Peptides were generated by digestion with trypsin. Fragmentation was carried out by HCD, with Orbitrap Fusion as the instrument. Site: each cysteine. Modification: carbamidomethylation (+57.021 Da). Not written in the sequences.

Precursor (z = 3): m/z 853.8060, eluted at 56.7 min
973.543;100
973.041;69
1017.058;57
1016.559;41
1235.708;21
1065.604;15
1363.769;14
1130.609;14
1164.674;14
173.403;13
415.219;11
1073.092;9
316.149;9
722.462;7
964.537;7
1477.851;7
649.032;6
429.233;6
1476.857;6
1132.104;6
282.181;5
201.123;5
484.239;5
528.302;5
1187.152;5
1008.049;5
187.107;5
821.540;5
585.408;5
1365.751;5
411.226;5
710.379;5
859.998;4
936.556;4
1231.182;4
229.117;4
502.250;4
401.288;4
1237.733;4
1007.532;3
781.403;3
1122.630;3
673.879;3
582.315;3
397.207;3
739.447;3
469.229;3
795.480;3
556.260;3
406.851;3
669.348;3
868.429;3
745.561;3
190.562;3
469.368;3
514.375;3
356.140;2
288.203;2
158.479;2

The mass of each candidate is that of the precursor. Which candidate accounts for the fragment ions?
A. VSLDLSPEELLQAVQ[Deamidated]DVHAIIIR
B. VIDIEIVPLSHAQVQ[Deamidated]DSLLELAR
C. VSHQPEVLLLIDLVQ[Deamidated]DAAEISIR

A
Matches among the b and y ions: 22 for A, 0 for B and 4 for C.

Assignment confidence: almost certain, 99%
Interpreted peaks:
  973.543 y17++ M+1
  973.041 y17++
  1017.058 y18++ M+1
  1016.559 y18++
  1235.708 y11
  1065.604 y9
  1363.769 y12
  1130.609 y20++
  1164.674 y10
  415.219 b4
  1073.092 y19++
  316.149 internal SLD
  722.462 y6
  964.537 y17-NH3++
  1477.851 y13 M+1
  429.233 internal SLDL
  1476.857 y13
  282.181 b3-H2O
  201.123 internal SL
  528.302 b5
  1187.152 y21++
  1008.049 y18-NH3++
  187.107 b2
  821.540 y7
  585.408 y5
  859.998 y15++
  936.556 y8
  229.117 internal LD
  401.288 y3
  673.879 y12-NH3++
  582.315 internal PEELL
  397.207 b4-H2O
  469.229 internal PEEL
  795.480 y14++
  514.375 y4
  288.203 y2